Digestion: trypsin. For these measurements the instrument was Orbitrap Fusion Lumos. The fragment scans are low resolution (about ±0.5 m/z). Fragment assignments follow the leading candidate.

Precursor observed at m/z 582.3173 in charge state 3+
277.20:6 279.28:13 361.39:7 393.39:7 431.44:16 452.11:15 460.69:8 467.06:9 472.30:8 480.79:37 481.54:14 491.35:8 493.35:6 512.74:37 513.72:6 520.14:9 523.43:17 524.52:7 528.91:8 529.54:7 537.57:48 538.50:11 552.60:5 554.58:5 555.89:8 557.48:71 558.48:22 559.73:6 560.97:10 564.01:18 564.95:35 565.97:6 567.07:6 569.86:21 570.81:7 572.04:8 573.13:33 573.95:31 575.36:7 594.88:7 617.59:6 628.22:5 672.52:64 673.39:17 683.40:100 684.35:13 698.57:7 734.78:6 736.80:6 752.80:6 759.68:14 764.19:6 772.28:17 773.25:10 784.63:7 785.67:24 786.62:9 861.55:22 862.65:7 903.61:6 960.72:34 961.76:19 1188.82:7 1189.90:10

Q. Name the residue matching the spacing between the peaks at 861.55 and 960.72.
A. Peak-to-peak difference 99.17; matches valine (V), residue mass 99.07.

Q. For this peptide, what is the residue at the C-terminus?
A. R = arginine.

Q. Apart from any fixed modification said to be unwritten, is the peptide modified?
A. No, nothing to report.

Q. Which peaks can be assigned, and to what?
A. {"279.28": "y5 2+", "361.39": "y3", "393.39": "y7 2+", "431.44": "b7 2+", "480.79": "b8 2+", "537.57": "b9 2+", "557.48": "y5", "558.48": "y5 13C", "564.95": "y10-H2O 2+", "594.88": "b10 2+", "672.52": "y6", "673.39": "y6 13C", "698.57": "b6", "736.80": "b13 2+", "759.68": "y13 2+", "785.67": "y7", "786.62": "y7 13C", "861.55": "b7", "862.65": "b7 13C", "960.72": "b8", "961.76": "b8 13C", "1188.82": "b10"}

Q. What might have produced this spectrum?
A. NLYHAVYVLDPVSVR, secure, 99%